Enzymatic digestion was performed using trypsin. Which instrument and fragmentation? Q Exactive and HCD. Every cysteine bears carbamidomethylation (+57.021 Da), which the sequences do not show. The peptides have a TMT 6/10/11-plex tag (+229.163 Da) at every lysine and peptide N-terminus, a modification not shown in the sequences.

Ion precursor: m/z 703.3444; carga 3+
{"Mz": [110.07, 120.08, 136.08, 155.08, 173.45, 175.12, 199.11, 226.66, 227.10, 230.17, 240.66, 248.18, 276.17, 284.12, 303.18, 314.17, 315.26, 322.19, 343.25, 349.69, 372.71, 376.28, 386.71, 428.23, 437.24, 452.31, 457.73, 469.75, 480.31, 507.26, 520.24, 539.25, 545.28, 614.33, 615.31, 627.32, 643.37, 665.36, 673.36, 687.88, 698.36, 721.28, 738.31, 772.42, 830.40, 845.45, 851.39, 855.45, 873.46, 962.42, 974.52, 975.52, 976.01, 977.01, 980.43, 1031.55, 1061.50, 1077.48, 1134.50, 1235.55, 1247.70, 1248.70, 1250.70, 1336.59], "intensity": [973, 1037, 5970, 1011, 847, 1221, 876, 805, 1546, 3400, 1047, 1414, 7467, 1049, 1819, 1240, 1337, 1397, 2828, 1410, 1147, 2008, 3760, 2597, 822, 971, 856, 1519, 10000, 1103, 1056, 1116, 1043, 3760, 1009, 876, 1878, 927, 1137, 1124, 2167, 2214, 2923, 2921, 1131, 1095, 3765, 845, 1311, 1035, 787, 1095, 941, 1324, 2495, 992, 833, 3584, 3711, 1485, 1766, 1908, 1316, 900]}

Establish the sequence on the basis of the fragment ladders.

With a charge of 3+, the precursor at m/z 703.3444 amounts to 2107.011 Da as a neutral molecule.

The y series goes from the C-terminus, and its starting value is water plus a proton (19.018):
y1 175.12: +156.10 = R
y2 276.17: +101.05 = T
y4 520.24: +244.07 = possibly D + E, or M(+15.99) + P (order not shown)
y(n) 738.31: +218.07 = possibly A + M(+15.99), or M + S (order not shown)
y(n) 851.39: +113.08 = L/I
y(n) 980.43: +129.04 = E
y(n) 1077.48: +97.05 = P
y(n) 1134.50: +57.02 = G
y(n) 1235.55: +101.05 = T
y(n) 1336.59: +101.04 = T
Delta mass, final y ion to intact peptide (MH+): 771.43 = residues left unassigned

From the N-terminus, the b series, with one proton (1.007) as its origin:
b1 343.25: +342.24 = L/I with the terminal +229.16
b2 480.31: +137.06 = H
b3 643.37: +163.06 = Y
b4 772.42: +129.05 = E
b5 873.46: +101.04 = T
b6 974.52: +101.06 = T

These singly charged ions give only part of the sequence: LHYETTGPEL<218.07><244.07>TR. Any L could be I.

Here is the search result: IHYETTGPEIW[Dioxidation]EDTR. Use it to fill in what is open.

W[Dioxidation] accounts for the 218.07 gap (calc. 218.069).
ED accounts for the 244.07 gap (calc. 244.070).
Total: 2107.006 Da calculated, 2107.011 Da from the precursor.

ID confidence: 0.90
Peak assignments:
b2 480.31
y2 276.17
immonium Y 136.08
y6 851.39
b4++ 386.71
y9 1134.50
y8 1077.48
tag ion 230.17
y5 738.31
b4 772.42
b1 343.25
b5-H2O++ 428.23
y7 980.43
y5-NH3 721.28
b3 643.37
internal PE 227.10
y10 1235.55
b3++ 322.19
a1 315.26
b5 873.46
y1 175.12
y8++ 539.25
b7-H2O++ 507.26
y4 520.24
internal GPE 284.12
b2++ 240.66
y7-H2O 962.42
internal GP 155.08
immonium H 110.07
a2 452.31
y11 1336.59
internal PE-CO 199.11
b5-H2O 855.45
b5++ 437.24
b6 974.52